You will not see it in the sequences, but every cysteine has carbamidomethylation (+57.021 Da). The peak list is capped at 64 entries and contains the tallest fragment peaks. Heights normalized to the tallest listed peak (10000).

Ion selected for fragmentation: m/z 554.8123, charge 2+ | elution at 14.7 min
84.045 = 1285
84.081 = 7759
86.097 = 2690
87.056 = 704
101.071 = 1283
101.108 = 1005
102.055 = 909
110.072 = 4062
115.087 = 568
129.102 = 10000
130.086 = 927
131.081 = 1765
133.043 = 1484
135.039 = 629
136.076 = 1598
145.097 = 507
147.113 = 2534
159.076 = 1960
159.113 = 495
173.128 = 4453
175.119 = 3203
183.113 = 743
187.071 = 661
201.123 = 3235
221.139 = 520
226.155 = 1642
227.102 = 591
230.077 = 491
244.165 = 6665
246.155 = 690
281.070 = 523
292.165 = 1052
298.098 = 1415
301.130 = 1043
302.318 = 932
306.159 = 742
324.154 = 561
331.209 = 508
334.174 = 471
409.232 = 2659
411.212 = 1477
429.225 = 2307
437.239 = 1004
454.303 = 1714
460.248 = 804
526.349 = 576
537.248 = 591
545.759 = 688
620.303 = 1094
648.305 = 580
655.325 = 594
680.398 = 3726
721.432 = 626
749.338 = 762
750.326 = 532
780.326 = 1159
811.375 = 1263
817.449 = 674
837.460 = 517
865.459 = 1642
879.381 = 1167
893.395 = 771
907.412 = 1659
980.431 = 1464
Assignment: KYHPEPLPK
Certainty: secure, 99%
PTMs: none
Molecular formula: C53H81N13O13
Precursor error: +2.1 ppm
Bond coverage: 5 of 8
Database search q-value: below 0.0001
From protein: Nitroreductase Fd-NR2 (QR46_4001, A0A132NPJ4)
Position in protein: 92-100
Precursor neutral mass: 1107.610 Da
Ions assigned:
ion	m/z
y1	147.113
y2	244.165
y4	454.303
y6	680.398
y7	817.449
y7(2+)	409.232
b2	292.165
b3	429.225
b5	655.325
b7	865.459
y1-H2O	129.102
y1-NH3	130.086
y2-H2O	226.155
b3-H2O	411.212
a1	101.108
a7	837.460
int. PEP	324.154
int. PEPL	437.239
imm. E-H2O	84.045
imm. K-NH3	84.081
imm. L/I	86.097
imm. E	102.055
imm. H	110.072
imm. Y	136.076

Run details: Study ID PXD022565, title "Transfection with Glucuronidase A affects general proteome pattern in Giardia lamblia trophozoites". Derived from Giardia duodenalis assemblage B. Sample conditions: strain: WBC6; material: trophozoites; genotype: wild type (untransfected); medium: modified TYI-S-33. enzyme=trypsin. Fragmentation: HCD; instrument: Q Exactive HF.